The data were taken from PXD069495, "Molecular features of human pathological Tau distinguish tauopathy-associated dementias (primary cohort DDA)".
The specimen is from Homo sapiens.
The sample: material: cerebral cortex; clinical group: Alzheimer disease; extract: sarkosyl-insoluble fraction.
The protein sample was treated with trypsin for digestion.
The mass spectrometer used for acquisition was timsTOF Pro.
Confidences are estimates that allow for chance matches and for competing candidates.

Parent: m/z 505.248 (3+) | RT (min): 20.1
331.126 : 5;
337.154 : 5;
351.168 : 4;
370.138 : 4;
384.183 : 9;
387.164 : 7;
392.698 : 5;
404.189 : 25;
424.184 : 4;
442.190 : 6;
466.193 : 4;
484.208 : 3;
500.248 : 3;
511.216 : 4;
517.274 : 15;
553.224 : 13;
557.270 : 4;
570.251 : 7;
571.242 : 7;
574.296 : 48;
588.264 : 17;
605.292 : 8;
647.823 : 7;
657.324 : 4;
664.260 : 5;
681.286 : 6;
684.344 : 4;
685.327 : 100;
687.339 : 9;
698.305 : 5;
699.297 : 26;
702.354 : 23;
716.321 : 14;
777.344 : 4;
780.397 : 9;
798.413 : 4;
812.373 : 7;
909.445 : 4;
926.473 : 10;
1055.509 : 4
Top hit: no confident match